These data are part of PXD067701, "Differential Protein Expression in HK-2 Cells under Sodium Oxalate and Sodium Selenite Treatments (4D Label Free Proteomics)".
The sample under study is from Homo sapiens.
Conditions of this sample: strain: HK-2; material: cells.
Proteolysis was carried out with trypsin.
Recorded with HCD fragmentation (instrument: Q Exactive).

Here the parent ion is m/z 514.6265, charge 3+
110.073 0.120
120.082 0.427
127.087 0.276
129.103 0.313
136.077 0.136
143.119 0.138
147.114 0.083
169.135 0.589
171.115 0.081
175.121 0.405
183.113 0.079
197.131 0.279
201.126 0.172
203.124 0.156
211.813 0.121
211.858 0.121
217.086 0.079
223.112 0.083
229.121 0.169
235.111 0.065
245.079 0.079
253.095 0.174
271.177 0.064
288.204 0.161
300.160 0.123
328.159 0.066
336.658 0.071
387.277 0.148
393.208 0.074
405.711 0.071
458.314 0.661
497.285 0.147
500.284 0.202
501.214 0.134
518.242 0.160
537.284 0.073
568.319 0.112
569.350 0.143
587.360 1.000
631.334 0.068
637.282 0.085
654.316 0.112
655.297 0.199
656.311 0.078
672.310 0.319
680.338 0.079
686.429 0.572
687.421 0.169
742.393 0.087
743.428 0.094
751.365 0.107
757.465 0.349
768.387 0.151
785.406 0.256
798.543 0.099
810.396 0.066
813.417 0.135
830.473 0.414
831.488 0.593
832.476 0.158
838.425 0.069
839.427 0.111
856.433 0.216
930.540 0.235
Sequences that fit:
  DHFTK(carb)LAVEAVLR, probability 90%
Mods: carbamylation on K5 | Theoretical neutral mass: 1540.8362 Da | Mass error: +13.9 ppm | Backbone bonds with an ion: 10 of 12 | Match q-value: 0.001 | Source protein: T-complex protein 1 subunit beta (CCT2, P78371) | Protein positions: 177-189 | Protein's organism: Homo sapiens | Measured neutral mass: 1540.858 Da
Ion assignments: imm. H (110.07); imm. F (120.08); internal-AV-CO (143.12); internal-AV (171.12); y1 (175.12); internal-VE-CO (201.13); internal-VE (229.12); b2 (253.10); y2-NH3 (271.18); y2 (288.20); internal-AVE (300.16); b5++ (336.66); y3 (387.28); b6++ (393.21); y4 (458.31); b4 (501.21); y5-H2O (569.35); y5 (587.36); b5-H2O (654.32); b5-NH3 (655.30); b5 (672.31); y6 (686.43); y7 (757.47); b6-NH3 (768.39); b6 (785.41); b7-H2O (838.43); b7-NH3 (839.43); b7 (856.43)